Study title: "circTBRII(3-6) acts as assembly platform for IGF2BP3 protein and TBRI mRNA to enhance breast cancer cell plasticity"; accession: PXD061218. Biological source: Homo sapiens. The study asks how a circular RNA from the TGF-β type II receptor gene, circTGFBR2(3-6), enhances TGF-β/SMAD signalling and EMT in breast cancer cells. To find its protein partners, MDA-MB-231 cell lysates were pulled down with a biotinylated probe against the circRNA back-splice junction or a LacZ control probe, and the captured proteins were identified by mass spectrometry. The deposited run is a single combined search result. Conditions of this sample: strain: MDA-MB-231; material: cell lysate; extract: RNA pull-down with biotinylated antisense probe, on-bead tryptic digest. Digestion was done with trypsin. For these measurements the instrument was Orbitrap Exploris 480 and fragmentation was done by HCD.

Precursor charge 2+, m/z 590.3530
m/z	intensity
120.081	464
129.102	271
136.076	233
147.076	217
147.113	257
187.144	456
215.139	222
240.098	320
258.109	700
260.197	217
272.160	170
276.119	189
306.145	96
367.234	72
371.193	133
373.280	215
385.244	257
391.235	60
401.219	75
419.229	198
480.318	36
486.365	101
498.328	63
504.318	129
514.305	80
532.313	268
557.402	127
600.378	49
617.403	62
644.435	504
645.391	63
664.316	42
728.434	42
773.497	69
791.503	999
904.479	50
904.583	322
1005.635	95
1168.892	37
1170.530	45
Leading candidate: SSTLFSALLIK
Conf.: 99%
Modifications: none
Calculated monoisotopic mass: 1178.6911 Da
Error: +0.3 ppm
Cleavages seen: 9 of 10
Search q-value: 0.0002
From protein: X-ray repair cross-complementing protein 6 (XRCC6, P12956)
Location: 378-388
Neutral mass: 1178.691 Da
Termini: one end was not made by the enzyme
Residues whose order the peaks leave open: none
Ions assigned: {"y(1)": 147.11, "y(2)": 260.20, "y(3)": 373.28, "y(4)": 486.37, "y(5)": 557.40, "y(6)": 644.44, "y(7)": 791.50, "y(8)": 904.58, "y(9)": 1005.64, "b(3)": 276.12, "y(1)-H2O": 129.10, "y(7)-H2O": 773.50, "b(3)-H2O": 258.11, "b(4)-H2O": 371.19, "a(2)": 147.08, "int. TL-CO": 187.14, "int. TL": 215.14, "int. SAL": 272.16, "int. FSA": 306.15, "int. SALL": 385.24, "int. LFSA": 419.23, "immonium F": 120.08}